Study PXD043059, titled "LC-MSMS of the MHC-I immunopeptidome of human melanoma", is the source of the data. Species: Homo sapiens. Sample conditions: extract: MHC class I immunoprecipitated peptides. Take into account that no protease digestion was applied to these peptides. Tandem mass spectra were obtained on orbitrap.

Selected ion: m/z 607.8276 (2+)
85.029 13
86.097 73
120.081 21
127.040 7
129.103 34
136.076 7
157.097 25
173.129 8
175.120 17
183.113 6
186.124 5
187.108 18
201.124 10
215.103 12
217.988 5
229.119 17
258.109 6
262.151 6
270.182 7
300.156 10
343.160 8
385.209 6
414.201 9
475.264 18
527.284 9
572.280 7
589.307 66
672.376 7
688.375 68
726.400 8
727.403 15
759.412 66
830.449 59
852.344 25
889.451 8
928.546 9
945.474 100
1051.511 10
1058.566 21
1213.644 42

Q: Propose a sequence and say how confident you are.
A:
1. GVIDAAVNGGVSR: confident

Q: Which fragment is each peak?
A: {"y1": 175.120, "y2": 262.151, "y5": 475.264, "y6": 589.307, "y7": 688.375, "y8": 759.412, "y9": 830.449, "y10": 945.474, "y11": 1058.566, "b2": 157.097, "b3": 270.182, "b4": 385.209, "b6": 527.284, "y6-NH3": 572.280, "a2": 129.103, "internal VS": 187.108, "internal ID-CO": 201.124, "internal ID": 229.119, "internal DAA": 258.109, "internal IDA": 300.156, "imm L/I": 86.097}

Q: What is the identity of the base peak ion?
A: mz=945.474; ion=y10; description=the last 10 residues (DAAVNGGVSR), charge 1+